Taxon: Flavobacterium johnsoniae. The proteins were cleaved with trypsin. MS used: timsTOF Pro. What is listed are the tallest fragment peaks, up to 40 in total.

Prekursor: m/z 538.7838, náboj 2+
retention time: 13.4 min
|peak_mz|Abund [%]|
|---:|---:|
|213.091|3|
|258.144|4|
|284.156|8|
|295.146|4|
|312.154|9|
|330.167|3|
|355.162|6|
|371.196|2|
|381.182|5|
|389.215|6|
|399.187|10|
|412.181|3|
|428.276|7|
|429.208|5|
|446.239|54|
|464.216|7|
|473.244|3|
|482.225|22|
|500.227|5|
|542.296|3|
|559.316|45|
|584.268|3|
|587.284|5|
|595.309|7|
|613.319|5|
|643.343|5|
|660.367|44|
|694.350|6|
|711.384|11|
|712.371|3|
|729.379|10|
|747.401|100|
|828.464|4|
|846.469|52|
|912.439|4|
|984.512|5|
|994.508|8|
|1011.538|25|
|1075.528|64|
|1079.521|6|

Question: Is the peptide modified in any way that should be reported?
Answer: None to report.

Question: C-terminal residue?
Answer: K, that is, lysine.

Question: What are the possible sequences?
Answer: {"ETVSTIGNQK": "confident, 99%"}

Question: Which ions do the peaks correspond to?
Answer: 258.144 -> y2-NH3 | 312.154 -> b3-H2O | 330.167 -> b3 | 389.215 -> y3 | 399.187 -> b4-H2O | 429.208 -> y4-NH3 | 446.239 -> y4 | 542.296 -> y5-NH3 | 559.316 -> y5 | 613.319 -> b6-H2O | 643.343 -> y6-NH3 | 660.367 -> y6 | 747.401 -> y7 | 828.464 -> y8-H2O | 846.469 -> y8 | 912.439 -> b9-H2O